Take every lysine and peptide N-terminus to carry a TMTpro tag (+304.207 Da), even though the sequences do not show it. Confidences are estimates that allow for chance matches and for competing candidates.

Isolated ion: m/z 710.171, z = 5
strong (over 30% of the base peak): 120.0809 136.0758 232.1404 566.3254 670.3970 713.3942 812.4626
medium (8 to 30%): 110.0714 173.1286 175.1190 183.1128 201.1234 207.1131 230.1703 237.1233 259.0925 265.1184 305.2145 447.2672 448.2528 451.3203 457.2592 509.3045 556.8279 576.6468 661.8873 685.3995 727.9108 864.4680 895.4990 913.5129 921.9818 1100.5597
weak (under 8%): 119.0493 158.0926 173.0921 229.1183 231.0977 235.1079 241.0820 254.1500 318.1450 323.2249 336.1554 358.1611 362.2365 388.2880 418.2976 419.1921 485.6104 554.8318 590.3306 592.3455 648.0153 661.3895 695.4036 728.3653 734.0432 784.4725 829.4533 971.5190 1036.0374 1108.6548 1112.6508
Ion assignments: 175.12: y1; 232.14: y2; 1112.65: y7; 556.83: y7++; 670.40: y9++; 447.27: y9+++; 727.91: y10++; 485.61: y10+++; 864.47: y13++; 576.65: y13+++; 921.98: y14++; 971.52: y15++; 648.02: y15+++; 1036.04: y16++; 1100.56: y17++; 734.04: y17+++; 362.24: b1; 509.30: b2; 566.33: b3; 713.39: b4; 812.46: b5; 913.51: b6; 158.09: y1-NH3; 661.39: y9-H2O++; 661.89: y9-NH3++; 895.50: b6-H2O; 685.40: a4; 784.47: a5; 173.09: internal-AT; 173.13: internal-VT-CO; 183.11: internal-VT-H2O; 201.12: internal-VT; 207.11: internal-YA-CO; 229.12: internal-VE; 231.10: internal-EE-CO; 235.11: internal-YA; 237.12: internal-TY-CO; 241.08: internal-EE-H2O; 259.09: internal-EE; 265.12: internal-TY; 318.15: internal-TYA-H2O; 336.16: internal-TYA; 358.16: internal-VEE; 110.07: imm H; 120.08: imm F; 136.08: imm Y; 305.21: whole tag
Candidate sequences:
- GFGFVTYATVEEVDAAMN(+0.98)ARPHKVDGR: high, 98%
PTMs: deamidation on N18 | Molecular formula: C145[13C]14H246N38[15N]4O47S | Calculated monoisotopic mass: 3545.8222 Da | Bonds covered: 16 of 26 | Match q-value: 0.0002 | Precursor neutral mass: 3545.819 Da | Residues the ladder does not order: Y7-V10, A15-M17, A19-R20, P21-D25

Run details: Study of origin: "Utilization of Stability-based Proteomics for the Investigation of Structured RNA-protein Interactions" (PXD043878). Species of origin: Homo sapiens. Cleavage enzyme: trypsin. The instrument in this experiment was Orbitrap Exploris 480; ions were fragmented by HCD.